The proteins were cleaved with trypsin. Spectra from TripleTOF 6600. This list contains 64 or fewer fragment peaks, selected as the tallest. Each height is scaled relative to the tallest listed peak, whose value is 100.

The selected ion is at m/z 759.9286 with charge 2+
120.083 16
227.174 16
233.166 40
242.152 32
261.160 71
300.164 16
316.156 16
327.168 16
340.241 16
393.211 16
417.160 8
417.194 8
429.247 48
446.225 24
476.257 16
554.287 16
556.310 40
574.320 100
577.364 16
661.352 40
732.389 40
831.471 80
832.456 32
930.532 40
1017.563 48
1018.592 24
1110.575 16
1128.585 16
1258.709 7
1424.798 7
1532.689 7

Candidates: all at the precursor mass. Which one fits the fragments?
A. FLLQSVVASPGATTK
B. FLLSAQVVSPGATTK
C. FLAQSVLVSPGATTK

Answer: A (FLLQSVVASPGATTK).

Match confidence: almost certain, 99%
Labelled peaks: 120.083 (imm. F), 227.174 (int(LL)), 233.166 (a2), 242.152 (int(LQ)), 261.160 (b2), 327.168 (int(PGAT)), 556.310 (y6-H2O), 574.320 (y6), 661.352 (y7), 732.389 (y8), 831.471 (y9), 930.532 (y10), 1017.563 (y11), 1128.585 (y12-NH3), 1258.709 (y13)